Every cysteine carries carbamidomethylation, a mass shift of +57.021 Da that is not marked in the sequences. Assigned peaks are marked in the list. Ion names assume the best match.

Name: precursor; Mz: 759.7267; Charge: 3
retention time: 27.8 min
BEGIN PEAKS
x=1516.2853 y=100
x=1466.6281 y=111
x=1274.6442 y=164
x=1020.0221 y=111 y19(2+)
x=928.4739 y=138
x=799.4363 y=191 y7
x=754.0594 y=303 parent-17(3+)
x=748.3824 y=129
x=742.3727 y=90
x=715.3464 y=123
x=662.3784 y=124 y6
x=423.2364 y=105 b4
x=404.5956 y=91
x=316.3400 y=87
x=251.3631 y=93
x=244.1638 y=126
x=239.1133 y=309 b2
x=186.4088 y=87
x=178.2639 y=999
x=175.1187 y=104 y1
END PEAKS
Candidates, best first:
1. HTALAANTQSQQNIHTTTLAR 90%
Mods: none
Elemental formula: C94H157N33O33
Theoretical neutral mass: 2276.1622 Da
Bonds covered: 5 of 20
From protein: WD repeat-containing protein 7 (WDR7, A0A096MRX1)
Position in protein: 1281-1301
Precursor neutral mass: 2276.158 Da
Stretches of unproven order: H1-T2, A3-L4, A5-I14, T16-A20

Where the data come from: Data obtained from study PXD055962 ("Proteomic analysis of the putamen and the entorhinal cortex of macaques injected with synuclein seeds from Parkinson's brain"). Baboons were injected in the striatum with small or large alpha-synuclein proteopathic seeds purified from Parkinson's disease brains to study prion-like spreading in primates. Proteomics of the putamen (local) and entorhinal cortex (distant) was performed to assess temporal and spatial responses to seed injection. Enzyme used for proteolysis: trypsin. Which instrument and fragmentation? Orbitrap Fusion Lumos and HCD.